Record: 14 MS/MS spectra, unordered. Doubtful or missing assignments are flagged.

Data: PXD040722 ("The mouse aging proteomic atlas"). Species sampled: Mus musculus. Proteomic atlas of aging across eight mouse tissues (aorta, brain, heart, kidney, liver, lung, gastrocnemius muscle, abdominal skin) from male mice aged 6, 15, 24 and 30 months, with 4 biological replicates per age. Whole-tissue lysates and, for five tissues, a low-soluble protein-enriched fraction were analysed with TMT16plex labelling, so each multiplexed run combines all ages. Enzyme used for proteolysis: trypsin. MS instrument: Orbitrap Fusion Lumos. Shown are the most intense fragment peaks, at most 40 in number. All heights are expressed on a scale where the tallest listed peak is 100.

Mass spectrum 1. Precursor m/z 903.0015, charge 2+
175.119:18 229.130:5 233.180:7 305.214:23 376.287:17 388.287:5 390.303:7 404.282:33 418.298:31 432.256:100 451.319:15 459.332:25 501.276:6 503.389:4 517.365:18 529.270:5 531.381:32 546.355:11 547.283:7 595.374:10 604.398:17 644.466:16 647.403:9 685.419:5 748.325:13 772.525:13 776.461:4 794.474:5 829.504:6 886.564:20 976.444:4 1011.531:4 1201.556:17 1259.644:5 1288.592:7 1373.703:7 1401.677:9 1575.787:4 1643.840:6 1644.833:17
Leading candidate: [TMTpro]-QLTFTAEDSGK[TMTpro] (confidence 80%); [TMTpro]-LQTFTAEDSGK[TMTpro] (confidence 10%)
Two adjacent residues could be the other way round.
Peaks accounted for under the best match: 305.214 (intact tag) | 451.319 (y1) | 546.355 (b2) | 595.374 (y3) | 647.403 (b3) | 776.461 (b4-H2O) | 794.474 (b4) | 1011.531 (y7) | 1259.644 (y9)

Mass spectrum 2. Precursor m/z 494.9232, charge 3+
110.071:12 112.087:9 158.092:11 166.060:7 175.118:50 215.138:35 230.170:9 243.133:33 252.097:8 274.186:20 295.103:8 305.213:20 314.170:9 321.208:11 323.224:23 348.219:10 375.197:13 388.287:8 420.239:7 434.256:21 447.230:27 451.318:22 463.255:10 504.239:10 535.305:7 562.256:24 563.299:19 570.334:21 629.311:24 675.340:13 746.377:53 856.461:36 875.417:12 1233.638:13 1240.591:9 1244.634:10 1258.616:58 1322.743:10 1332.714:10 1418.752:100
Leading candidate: [TMTpro]-EEM[Oxidation]RLEAER (confidence 99%)
Peaks accounted for: 112.087 (R-NH3 immonium) | 158.092 (y1-NH3) | 175.118 (y1) | 305.213 (intact tag) | 375.197 (y3) | 434.256 (b1) | 504.239 (y4) | 535.305 (a2) | 563.299 (b2) | 856.461 (y7-CH4SO) | 1244.634 (b8-CH4SO)

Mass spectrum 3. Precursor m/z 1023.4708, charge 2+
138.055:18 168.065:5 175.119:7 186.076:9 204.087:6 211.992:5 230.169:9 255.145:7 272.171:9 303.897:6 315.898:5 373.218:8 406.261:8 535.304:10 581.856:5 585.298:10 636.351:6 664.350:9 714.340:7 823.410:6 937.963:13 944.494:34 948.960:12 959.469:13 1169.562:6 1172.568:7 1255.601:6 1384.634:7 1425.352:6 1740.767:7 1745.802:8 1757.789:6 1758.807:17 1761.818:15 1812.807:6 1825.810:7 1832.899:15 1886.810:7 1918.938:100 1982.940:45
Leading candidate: [TMTpro]-TEEM[Oxidation]VQTEEM[Oxidation]ETPR (confidence 90%)
Peaks accounted for: 175.119 (y1) | 255.145 (y2-NH3) | 272.171 (y2) | 373.218 (y3) | 406.261 (b1) | 535.304 (b2) | 585.298 (y5-CH4SO) | 636.351 (a3) | 664.350 (b3) | 714.340 (y6-CH4SO)

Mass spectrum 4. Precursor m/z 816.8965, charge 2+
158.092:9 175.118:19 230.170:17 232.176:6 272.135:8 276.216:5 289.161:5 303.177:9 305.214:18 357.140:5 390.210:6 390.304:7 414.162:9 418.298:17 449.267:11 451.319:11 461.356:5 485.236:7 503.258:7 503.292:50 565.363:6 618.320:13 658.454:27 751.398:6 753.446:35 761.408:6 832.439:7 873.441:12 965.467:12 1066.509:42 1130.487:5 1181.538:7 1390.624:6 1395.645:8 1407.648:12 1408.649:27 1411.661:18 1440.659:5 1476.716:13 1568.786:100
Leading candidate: [TMTpro]-M[Oxidation]DTFAEDLTNR (confidence 99%)
Peaks accounted for: 158.092 (y1-NH3) | 175.118 (y1) | 272.135 (y2-NH3) | 289.161 (y2) | 305.214 (intact tag) | 390.210 (y3) | 503.292 (y4) | 618.320 (y5) | 965.467 (y8) | 1066.509 (y9) | 1130.487 (b7) | 1181.538 (y10) | 1440.659 (b10-H2O)

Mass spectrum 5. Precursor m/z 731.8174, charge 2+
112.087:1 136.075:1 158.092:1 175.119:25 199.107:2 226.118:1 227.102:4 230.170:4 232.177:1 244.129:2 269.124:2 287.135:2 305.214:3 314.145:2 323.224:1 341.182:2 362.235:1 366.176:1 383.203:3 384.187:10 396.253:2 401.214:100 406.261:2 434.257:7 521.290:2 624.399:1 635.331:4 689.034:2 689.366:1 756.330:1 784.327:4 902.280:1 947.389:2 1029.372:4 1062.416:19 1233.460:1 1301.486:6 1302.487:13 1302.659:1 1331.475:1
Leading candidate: [+304.2071]-ESNC[+45.9877]YDPER (confidence 90%)
Peaks accounted for: 112.087 (R-NH3 immonium) | 136.075 (Y immonium) | 158.092 (y1-NH3) | 175.119 (y1) | 199.107 (PE-CO internal) | 227.102 (PE internal) | 287.135 (y2-NH3) | 305.214 (intact tag) | 383.203 (y3-H2O) | 384.187 (y3-NH3) | 401.214 (y3) | 406.261 (a1) | 434.257 (b1) | 521.290 (b2) | 635.331 (b3) | 756.330 (a4) | 784.327 (b4) | 947.389 (b5) | 1029.372 (y8) | 1062.416 (b6)

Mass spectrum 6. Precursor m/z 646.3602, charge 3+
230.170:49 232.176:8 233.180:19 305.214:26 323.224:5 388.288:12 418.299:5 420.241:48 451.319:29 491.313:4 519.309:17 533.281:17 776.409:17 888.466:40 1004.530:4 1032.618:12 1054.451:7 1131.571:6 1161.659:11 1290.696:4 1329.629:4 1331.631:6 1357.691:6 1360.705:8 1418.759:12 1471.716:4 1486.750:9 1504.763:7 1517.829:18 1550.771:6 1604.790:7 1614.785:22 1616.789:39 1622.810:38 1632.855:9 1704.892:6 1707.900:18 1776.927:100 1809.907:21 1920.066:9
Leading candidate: [+304.2071]-DVQEEC[+45.9877]K[+304.2071]K[+304.2071] (confidence 90%)
Peaks accounted for: 305.214 (intact tag) | 420.241 (b1) | 451.319 (y1) | 491.313 (a2) | 519.309 (b2) | 776.409 (b4) | 1032.618 (y3) | 1054.451 (b6) | 1161.659 (y4) | 1290.696 (y5) | 1418.759 (y6) | 1486.750 (b7) | 1517.829 (y7)

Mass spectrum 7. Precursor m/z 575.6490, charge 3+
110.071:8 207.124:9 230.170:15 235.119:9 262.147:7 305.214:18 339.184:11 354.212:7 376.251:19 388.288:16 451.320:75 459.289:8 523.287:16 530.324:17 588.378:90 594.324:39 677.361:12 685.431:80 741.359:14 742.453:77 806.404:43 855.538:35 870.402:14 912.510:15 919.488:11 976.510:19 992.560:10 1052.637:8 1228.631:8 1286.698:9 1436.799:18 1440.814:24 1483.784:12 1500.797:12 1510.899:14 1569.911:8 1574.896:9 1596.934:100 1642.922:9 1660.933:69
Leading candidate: [TMTpro]-AM[Oxidation]AM[Oxidation]ELGPHK[TMTpro] (confidence 99%)
Peaks accounted for: 110.071 (H immonium) | 207.124 (PH-CO internal) | 235.119 (PH internal) | 305.214 (intact tag) | 376.251 (b1) | 451.320 (y1) | 459.289 (b2-CH4SO) | 523.287 (b2) | 530.324 (b3-CH4SO) | 588.378 (y2) | 594.324 (b3) | 677.361 (b4-CH4SO) | 685.431 (y3) | 741.359 (b4) | 742.453 (y4) | 806.404 (b5-CH4SO) | 855.538 (y5) | 870.402 (b5) | 919.488 (b6-CH4SO) | 976.510 (b7-CH4SO)

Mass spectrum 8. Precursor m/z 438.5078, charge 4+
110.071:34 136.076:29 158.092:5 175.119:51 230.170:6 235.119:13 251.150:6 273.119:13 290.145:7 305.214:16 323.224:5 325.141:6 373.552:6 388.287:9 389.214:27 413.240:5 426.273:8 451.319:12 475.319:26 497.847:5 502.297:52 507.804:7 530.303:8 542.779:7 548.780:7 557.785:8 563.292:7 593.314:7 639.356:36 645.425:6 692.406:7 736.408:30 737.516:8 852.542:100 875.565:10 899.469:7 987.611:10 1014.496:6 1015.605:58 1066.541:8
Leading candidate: [TMTpro]-K[TMTpro]DYPHLVDR (confidence 99%)
Peaks accounted for: 110.071 (H immonium) | 136.076 (Y immonium) | 158.092 (y1-NH3) | 175.119 (y1) | 235.119 (PH internal) | 251.150 (HL internal) | 273.119 (y2-NH3) | 290.145 (y2) | 305.214 (intact tag) | 389.214 (y3) | 502.297 (y4) | 639.356 (y5) | 736.408 (y6) | 737.516 (b1) | 852.542 (b2) | 899.469 (y7) | 987.611 (a3) | 1014.496 (y8) | 1015.605 (b3)

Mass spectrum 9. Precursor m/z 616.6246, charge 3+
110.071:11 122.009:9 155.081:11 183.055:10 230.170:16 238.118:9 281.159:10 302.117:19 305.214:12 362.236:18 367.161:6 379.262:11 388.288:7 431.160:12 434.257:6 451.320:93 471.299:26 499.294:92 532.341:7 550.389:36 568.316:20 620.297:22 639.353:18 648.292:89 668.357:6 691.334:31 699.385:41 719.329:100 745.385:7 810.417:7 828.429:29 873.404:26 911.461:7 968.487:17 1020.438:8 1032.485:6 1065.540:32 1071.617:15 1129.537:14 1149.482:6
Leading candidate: [+304.2071]-GHC[+45.9877]APGM[+15.9949]EC[+45.9877]VK[+304.2071] (confidence 90%)
Peaks accounted for: 110.071 (H immonium) | 155.081 (PG internal) | 302.117 (PGM[+15.9949] internal) | 305.214 (intact tag) | 362.236 (b1) | 431.160 (PGM[+15.9949]E internal) | 451.320 (y1) | 471.299 (a2) | 499.294 (b2) | 550.389 (y2) | 620.297 (a3) | 648.292 (b3) | 691.334 (a4) | 699.385 (y3) | 719.329 (b4) | 810.417 (y4-H2O) | 828.429 (y4) | 873.404 (b6) | 911.461 (y5-CH4SO) | 968.487 (y6-CH4SO) | 1020.438 (b7) | 1032.485 (y6) | 1065.540 (y7-CH4SO) | 1129.537 (y7) | 1149.482 (b8)

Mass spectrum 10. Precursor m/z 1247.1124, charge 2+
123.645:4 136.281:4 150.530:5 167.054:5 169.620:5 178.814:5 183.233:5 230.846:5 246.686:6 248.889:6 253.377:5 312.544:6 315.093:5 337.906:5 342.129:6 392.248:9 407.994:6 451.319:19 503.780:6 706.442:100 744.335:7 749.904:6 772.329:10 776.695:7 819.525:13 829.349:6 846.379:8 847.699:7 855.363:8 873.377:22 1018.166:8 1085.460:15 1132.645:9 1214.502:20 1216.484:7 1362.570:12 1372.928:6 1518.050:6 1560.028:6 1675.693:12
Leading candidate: [+304.2071]-SC[+45.9877]GSSTPDEFPTDIPGTK[+304.2071] (confidence 90%)
Peaks accounted for: 342.129 (PDE internal) | 392.248 (b1) | 451.319 (y1) | 706.442 (y4) | 744.335 (a5) | 772.329 (b5) | 819.525 (y5) | 855.363 (b6-H2O) | 873.377 (b6) | 1085.460 (b8) | 1132.645 (y8) | 1214.502 (b9)

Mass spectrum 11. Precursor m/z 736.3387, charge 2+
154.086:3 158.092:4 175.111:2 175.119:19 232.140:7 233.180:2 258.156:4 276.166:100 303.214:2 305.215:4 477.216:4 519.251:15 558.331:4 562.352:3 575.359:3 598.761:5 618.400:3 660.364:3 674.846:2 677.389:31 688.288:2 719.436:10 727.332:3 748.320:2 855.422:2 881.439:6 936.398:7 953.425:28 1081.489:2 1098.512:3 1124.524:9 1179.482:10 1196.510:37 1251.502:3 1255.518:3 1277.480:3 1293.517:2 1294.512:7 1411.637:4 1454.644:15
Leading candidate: [+304.2071]-NRC[+45.9877]NDQDTR (confidence 90%)
Peaks accounted for: 158.092 (y1-NH3) | 175.119 (y1) | 258.156 (y2-H2O) | 276.166 (y2) | 305.215 (intact tag) | 477.216 (b5^2) | 519.251 (y4) | 558.331 (b2-NH3) | 575.359 (b2) | 598.761 (b7^2) | 727.332 (parent-H2O^2) | 748.320 (y6) | 936.398 (b5-NH3) | 953.425 (b5) | 1081.489 (b6) | 1179.482 (b7-NH3) | 1196.510 (b7)

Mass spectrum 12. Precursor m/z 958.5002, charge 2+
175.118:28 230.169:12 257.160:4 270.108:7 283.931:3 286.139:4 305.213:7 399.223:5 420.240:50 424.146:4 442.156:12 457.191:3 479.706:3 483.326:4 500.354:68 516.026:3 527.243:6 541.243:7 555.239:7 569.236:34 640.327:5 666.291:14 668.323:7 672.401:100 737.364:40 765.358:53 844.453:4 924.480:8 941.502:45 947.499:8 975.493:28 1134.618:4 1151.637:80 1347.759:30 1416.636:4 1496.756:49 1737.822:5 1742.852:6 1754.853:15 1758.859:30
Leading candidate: [+304.2071]-DC[+45.9877]PVPLPGDGDLLVR (confidence 90%)
Peaks accounted for: 175.118 (y1) | 257.160 (y2-NH3) | 270.108 (PGD internal) | 286.139 (GDL internal) | 305.213 (intact tag) | 399.223 (GDLL internal) | 420.240 (b1) | 442.156 (PGDGD internal) | 483.326 (y4-NH3) | 500.354 (y4) | 541.243 (a2) | 555.239 (PGDGDL internal) | 569.236 (b2) | 666.291 (b3) | 672.401 (y6) | 737.364 (a4) | 765.358 (b4) | 844.453 (y8) | 924.480 (y9-NH3) | 941.502 (y9) | 947.499 (a6) | 975.493 (b6) | 1134.618 (y11-NH3) | 1151.637 (y11) | 1347.759 (y13) | 1416.636 (b11) | 1496.756 (y14)

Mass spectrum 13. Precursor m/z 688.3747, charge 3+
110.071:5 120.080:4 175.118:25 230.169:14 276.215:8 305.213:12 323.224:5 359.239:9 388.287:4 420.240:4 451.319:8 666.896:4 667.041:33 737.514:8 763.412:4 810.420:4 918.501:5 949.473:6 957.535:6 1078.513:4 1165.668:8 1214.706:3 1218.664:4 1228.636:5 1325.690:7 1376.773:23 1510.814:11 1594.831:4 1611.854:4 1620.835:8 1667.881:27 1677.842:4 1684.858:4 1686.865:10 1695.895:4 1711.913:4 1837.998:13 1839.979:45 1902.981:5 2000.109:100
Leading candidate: [TMTpro]-M[Oxidation]TK[TMTpro]EDAFQEAIR (confidence 99%)
Peaks accounted for: 120.080 (F immonium) | 175.118 (y1) | 305.213 (intact tag) | 359.239 (y3) | 667.041 (parent-CH4SO^3) | 763.412 (y6) | 949.473 (y8) | 1078.513 (y9) | 1165.668 (b5-CH4SO) | 1510.814 (y10) | 1594.831 (y11-NH3) | 1611.854 (y11) | 1686.865 (b9-H2O) | 1711.913 (b10-CH4SO)

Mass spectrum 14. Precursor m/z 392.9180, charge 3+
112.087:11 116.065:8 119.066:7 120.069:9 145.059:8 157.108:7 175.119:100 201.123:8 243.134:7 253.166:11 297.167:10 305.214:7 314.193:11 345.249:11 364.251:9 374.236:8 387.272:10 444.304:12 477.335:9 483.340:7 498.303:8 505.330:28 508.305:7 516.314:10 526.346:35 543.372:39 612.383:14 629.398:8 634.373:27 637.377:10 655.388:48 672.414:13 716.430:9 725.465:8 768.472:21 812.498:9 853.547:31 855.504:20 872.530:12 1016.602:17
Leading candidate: [TMTpro]-SIEVLRR (confidence 90%)
Peaks accounted for: 112.087 (R-NH3 immonium) | 157.108 (y1-H2O) | 175.119 (y1) | 243.134 (IE internal) | 305.214 (intact tag) | 314.193 (y2-NH3) | 364.251 (a1) | 444.304 (y3) | 477.335 (a2) | 498.303 (EVLR internal) | 505.330 (b2) | 526.346 (y4-NH3) | 543.372 (y4) | 634.373 (b3) | 655.388 (y5-NH3) | 672.414 (y5) | 768.472 (y6-NH3)